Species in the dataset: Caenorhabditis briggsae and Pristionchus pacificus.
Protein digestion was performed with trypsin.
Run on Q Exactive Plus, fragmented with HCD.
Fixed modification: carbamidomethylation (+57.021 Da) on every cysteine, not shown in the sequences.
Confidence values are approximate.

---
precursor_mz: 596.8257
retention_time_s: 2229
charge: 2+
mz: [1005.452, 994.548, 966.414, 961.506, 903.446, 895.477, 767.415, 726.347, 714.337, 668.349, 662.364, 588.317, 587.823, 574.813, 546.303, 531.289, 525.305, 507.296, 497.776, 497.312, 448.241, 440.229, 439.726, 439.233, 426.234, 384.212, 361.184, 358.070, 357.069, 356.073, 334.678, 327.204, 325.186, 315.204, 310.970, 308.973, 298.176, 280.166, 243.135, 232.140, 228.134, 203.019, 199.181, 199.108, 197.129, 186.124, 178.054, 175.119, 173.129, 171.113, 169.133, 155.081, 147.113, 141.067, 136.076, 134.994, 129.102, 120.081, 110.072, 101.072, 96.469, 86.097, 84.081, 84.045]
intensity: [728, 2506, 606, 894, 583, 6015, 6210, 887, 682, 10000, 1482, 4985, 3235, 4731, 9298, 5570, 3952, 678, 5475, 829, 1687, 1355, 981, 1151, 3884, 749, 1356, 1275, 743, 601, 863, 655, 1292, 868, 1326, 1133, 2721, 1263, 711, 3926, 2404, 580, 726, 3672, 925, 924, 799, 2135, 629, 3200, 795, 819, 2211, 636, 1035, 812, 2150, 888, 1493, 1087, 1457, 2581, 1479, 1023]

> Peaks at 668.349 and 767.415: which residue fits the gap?
The spacing comes out at 99.066. That corresponds to valine (V), residue mass 99.068.

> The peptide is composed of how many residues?
11 residues.

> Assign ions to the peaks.
imm E-H2O = 84.045 | imm L/I = 86.097 | imm Q = 101.072 | imm H = 110.072 | int PV-CO = 169.133 | a2 = 171.113 | y1 = 175.119 | int PV = 197.129 | b2 = 199.108 | int VQ = 228.134 | y2 = 232.140 | int IE = 243.135 | b3-H2O = 280.166 | b3 = 298.176 | int PVQ = 325.186 | int VQV = 327.204 | y6 2+ = 334.678 | y3 = 361.184 | y7 2+ = 384.212 | b4 = 426.234 | y8-H2O 2+ = 439.233 | y8-NH3 2+ = 439.726 | y8 2+ = 448.241 | a5 = 497.312 | y9 2+ = 497.776 | b5-H2O = 507.296 | b5 = 525.305 | y5 = 531.289 | y10 2+ = 546.303 | precursor-H2O 2+ = 587.823 | precursor-NH3 2+ = 588.317 | b6 = 662.364 | y6 = 668.349 | y7 = 767.415 | y8 = 895.477 | b9 = 961.506 | y9 = 994.548

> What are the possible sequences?
TPVQVHGIEGR, 99%

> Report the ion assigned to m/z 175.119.
Peak at m/z 175.119, assigned y1: the last residue (R), charge 1+.